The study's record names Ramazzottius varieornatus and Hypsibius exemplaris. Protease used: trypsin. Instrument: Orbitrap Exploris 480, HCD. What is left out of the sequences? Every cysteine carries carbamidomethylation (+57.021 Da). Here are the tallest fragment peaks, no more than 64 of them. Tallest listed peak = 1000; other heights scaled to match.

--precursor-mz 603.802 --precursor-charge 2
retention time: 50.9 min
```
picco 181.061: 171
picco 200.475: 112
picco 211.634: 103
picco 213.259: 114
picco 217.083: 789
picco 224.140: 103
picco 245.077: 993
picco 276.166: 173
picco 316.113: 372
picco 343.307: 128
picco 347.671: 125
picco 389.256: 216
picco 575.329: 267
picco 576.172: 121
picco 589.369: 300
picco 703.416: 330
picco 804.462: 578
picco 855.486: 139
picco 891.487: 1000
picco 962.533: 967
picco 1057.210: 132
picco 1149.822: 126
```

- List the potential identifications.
  DEASTNSLITR (99%)

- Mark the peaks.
  217.083  a2
245.077  b2
276.166  y2
316.113  b3
389.256  y3
589.369  y5
703.416  y6
804.462  y7
891.487  y8
962.533  y9